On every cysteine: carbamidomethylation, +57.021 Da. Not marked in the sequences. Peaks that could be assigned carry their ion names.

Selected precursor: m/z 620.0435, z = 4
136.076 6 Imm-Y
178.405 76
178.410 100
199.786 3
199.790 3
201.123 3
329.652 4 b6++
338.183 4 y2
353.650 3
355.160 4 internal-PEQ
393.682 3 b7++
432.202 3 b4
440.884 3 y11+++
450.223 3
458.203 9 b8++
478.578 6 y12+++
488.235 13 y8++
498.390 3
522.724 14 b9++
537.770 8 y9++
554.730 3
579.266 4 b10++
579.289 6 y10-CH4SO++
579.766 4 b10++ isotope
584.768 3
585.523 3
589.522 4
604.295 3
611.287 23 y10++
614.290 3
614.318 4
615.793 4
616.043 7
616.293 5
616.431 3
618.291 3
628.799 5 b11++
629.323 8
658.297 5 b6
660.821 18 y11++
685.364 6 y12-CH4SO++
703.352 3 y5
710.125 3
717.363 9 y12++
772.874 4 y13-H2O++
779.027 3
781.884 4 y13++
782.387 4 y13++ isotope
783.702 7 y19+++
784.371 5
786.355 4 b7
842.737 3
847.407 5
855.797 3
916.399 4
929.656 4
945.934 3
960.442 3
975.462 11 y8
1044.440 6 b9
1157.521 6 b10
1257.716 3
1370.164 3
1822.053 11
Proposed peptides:
1. GAM[+15.9949]RPEQEELVM[+15.9949]VGTNHVEYR, probability 99%
Precursor mass error: -1.0 ppm; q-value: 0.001; Protein match: Protein-tyrosine sulfotransferase 2 (TPST2, O60704); Location: 43-63; Taxon: Homo sapiens; Measured neutral mass: 2476.145 Da; Order not shown by the fragments: G1-A2, M3-R4, P5-E6, G14-N16, H17-E19, Y20-R21

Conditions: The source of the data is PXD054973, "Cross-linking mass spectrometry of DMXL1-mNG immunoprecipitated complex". The material is from Homo sapiens. The proteins were cleaved with trypsin. The spectra come from Orbitrap Fusion Lumos, and fragmentation was by HCD.